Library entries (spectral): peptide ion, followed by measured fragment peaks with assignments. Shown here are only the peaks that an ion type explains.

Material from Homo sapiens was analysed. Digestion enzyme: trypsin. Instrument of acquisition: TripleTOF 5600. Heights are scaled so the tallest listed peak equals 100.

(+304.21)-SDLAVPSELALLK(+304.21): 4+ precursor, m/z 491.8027
305.210:14 [intact tag], 451.322:100 [y1], 507.268:43 [b2], 564.396:34 [y2]
620.361:17 [b3], 691.386:36 [b4], 748.520:7 [y4], 1103.584:7 [b8]
Confidence: firm

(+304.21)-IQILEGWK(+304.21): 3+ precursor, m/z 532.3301
159.092:34 [W immonium], 216.112:6 [int(GW-CO)], 243.132:5 [int(LE)], 244.109:4 [int(GW)]
390.298:10 [a1], 418.289:63 [b1], 451.315:47 [y1], 518.367:9 [a2]
546.349:100 [b2], 580.352:3 [y7-H2O++], 631.440:8 [a3], 637.385:8 [y2]
659.446:62 [b3], 694.418:23 [y3], 772.528:9 [b4], 805.445:5 [y4-H2O]
823.460:12 [y4], 901.567:4 [b5], 936.547:2 [y5]
Confidence: firm

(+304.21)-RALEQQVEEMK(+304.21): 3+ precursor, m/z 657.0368
323.222:16 [b3++], 358.163:8 [int(VEE)], 387.748:13 [b4++], 451.319:57 [y1]
451.774:17 [b5++], 461.319:9 [b1], 515.331:16 [b2-NH3], 565.341:13 [b7++]
582.354:19 [y2], 629.855:20 [b8++], 694.387:12 [b9++], 746.487:10 [a4]
757.439:12 [b4-NH3], 774.464:27 [b4], 822.431:6 [y4-H2O], 840.429:28 [y4]
885.520:8 [b5-NH3], 902.543:16 [b5], 1030.594:100 [b6]
Confidence: firm

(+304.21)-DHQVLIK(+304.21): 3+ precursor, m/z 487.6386
101.071:12 [Q immonium], 110.073:49 [H immonium], 279.154:13 [b2++], 305.214:18 [intact tag]
334.179:8 [b3-H2O++], 420.240:100 [b1], 449.256:10 [b5++], 451.315:86 [y1]
529.308:18 [a2], 557.304:40 [b2], 564.399:59 [y2], 677.484:36 [y3]
685.360:80 [b3], 776.568:8 [y4], 784.427:31 [b4]
Confidence: firm

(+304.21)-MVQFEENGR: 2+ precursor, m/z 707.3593
175.119:5 [y1], 346.180:7 [y3], 436.248:21 [b1], 535.328:11 [b2]
810.437:4 [b4], 862.383:4 [y7-NH3], 879.390:5 [y7], 978.463:5 [y8]
1413.703:100 [prec]
Confidence: firm